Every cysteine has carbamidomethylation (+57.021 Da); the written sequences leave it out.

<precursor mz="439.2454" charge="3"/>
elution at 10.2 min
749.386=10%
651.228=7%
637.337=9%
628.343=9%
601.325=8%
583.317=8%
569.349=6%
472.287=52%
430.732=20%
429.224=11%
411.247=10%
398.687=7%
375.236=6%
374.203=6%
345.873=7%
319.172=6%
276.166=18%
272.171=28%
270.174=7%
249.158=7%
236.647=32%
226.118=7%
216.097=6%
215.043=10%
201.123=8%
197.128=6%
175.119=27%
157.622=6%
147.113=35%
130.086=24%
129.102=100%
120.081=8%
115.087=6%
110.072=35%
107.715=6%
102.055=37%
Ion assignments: imm E (102.06) | b2(2+) (129.10) | y1 (175.12) | internal PV (197.13) | internal VT (201.12) | y4(2+) (236.65) | y2 (276.17) | y3 (375.24) | y4 (472.29) | y5-H2O (583.32) | y5 (601.33)
Best candidate: KKEVTEEPVTR - almost certain
Modified residues: none; Precursor mass error: +0.0 ppm; Explained intensity: 51%; Bond coverage: 6 of 10; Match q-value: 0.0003; Protein match: Uncharacterized protein (100117084, A0A7M7QRM4); Position in protein: 34-44; Protein's organism: Nasonia vitripennis; Precursor neutral mass: 1314.714 Da

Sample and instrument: The sample comes from Nasonia vitripennis. The peptides come from proteins digested with trypsin. Acquisition instrument: Q Exactive HF.